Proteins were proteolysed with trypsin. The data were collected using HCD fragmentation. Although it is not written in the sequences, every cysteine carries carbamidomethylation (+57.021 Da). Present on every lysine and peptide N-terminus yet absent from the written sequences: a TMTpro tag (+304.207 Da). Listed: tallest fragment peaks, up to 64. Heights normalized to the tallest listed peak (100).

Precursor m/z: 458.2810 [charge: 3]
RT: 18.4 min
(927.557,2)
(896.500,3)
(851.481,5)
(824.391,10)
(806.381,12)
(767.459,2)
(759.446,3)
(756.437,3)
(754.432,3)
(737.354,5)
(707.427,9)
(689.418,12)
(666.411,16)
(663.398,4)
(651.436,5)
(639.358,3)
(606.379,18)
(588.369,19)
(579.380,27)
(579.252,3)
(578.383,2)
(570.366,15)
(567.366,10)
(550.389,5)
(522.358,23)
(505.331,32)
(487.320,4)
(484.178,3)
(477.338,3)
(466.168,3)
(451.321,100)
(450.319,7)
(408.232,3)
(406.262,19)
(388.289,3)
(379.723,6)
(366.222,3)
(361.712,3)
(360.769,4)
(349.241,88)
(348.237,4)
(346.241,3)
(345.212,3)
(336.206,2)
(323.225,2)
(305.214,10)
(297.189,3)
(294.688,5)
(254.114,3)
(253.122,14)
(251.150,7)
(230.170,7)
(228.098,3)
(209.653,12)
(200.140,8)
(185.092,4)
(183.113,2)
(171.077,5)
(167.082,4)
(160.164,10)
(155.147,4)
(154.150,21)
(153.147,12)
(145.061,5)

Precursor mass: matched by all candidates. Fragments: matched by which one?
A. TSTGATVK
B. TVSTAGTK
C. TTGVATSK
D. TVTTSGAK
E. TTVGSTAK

Answer: D

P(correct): 0.99
Identified fragments: y1 at 451.321, y2 at 522.358, y3 at 579.380, y4 at 666.411, y5 at 767.459, b1 at 406.262, b2 at 505.331, b3 at 606.379, b4 at 707.427, b6 at 851.481, b2-H2O at 487.320, b3-H2O at 588.369, b4-H2O at 689.418, a2 at 477.338, a3 at 578.383, internal SG at 145.061, tag ion at 305.214